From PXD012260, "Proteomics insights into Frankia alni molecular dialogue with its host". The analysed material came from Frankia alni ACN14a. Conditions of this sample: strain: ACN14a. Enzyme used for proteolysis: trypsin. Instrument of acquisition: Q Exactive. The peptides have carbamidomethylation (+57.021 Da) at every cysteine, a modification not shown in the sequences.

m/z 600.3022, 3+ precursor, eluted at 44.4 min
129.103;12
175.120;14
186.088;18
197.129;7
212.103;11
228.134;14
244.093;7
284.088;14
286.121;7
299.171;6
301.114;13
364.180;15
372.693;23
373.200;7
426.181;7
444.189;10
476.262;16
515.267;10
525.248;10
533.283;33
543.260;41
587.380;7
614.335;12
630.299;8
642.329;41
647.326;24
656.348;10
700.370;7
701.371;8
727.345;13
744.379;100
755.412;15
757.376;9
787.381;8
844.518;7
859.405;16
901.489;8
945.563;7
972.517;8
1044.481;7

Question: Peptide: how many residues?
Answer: It contains 18 residues.

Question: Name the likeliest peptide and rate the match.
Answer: VPMGSAVIGQDPNGPGFR
Estimated probability: 0.99

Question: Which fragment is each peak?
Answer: 744.379 y7, 543.260 b6, 642.329 b7, 533.283 y5, 647.326 y6, 372.693 y7^2+, 186.088 int. GQ, 859.405 y8, 476.262 y4, 364.180 y7-NH3^2+, 755.412 b8, 175.120 y1, 301.114 int. GQD, 614.335 a7, 212.103 int. PN, 515.267 a6, 444.189 int. PMGSA, 525.248 b6-H2O, 630.299 y6-NH3, 197.129 b2, 1044.481 y10, 244.093 int. QD, 286.121 int. PMG, 299.171 int. IGQ
Likely interfering peptide: LKDEDGVVTGTVIEVVK/3 at m/z 601.00, with 587.380 y5, 757.376 b7, 844.518 y8, 945.563 y9